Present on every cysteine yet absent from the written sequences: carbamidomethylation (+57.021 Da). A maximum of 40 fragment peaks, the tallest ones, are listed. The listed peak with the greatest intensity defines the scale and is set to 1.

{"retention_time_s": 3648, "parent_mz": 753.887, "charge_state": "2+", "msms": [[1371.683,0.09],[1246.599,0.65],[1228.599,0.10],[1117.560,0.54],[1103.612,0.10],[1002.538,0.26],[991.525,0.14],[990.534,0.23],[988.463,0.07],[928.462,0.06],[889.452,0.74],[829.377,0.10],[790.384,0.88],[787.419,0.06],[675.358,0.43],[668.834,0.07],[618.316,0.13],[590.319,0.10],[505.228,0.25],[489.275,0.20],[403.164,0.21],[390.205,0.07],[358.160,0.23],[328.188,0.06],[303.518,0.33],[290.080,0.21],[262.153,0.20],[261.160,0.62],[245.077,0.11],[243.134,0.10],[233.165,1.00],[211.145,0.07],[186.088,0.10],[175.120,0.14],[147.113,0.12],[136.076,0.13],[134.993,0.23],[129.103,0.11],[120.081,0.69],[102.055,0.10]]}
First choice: FLEDLVDWNISR (confidence 0.99)
Chemical formula: C69H103N17O21
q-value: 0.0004
Residues the ladder does not order: F1-L2, N9-I10
Fragment ions: 102.06: E immonium, 120.08: F immonium, 175.12: y1, 233.17: a2, 243.13: internal LE, 245.08: internal ED, 261.16: b2, 262.15: y2, 328.19: internal DLV, 358.16: internal LED, 390.21: b3, 489.28: y4, 505.23: b4, 590.32: a5, 618.32: b5, 675.36: y5, 790.38: y6, 889.45: y7, 1002.54: y8, 1117.56: y9, 1228.60: b10-NH3, 1246.60: y10

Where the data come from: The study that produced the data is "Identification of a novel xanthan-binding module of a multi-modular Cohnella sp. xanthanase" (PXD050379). Species sampled: Cohnella sp. Sample conditions: strain: 56 VKM B-36720; genome: JAZDQE000000000; material: culture supernatant (secretome); extract: in-gel tryptic digest. Proteins were digested with trypsin. Peptides were fragmented with HCD and the spectra were recorded on Q Exactive HF.